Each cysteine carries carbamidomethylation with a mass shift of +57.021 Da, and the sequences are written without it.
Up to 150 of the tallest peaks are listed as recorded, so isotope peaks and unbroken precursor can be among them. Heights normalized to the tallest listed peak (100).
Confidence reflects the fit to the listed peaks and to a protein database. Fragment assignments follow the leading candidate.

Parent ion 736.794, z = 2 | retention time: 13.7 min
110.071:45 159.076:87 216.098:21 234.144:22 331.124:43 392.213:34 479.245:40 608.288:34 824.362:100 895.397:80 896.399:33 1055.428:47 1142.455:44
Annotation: 234.144 (y2) | 392.213 (y4) | 479.245 (y5) | 608.288 (y6) | 824.362 (y8) | 895.397 (y9) | 1055.428 (y10) | 1142.455 (y11) | 159.076 (b2) | 216.098 (b3) | 331.124 (b4) | 896.399 (y9 isotope)
Best candidate: TGGDSCASEESSASK
Est. probability: 0.99
Modified residues: only the fixed ones | Molecular formula: C54H89N17O29S | Monoisotopic mass: 1471.5733 Da | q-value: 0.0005 | Precursor neutral mass: 1471.573 Da

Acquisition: The sample comes from Macrostomum lignano. Experimental condition: strain: DV1; material: adhesive footprints. Proteins were digested with trypsin. MS instrument: Q Exactive | fragmentation: HCD.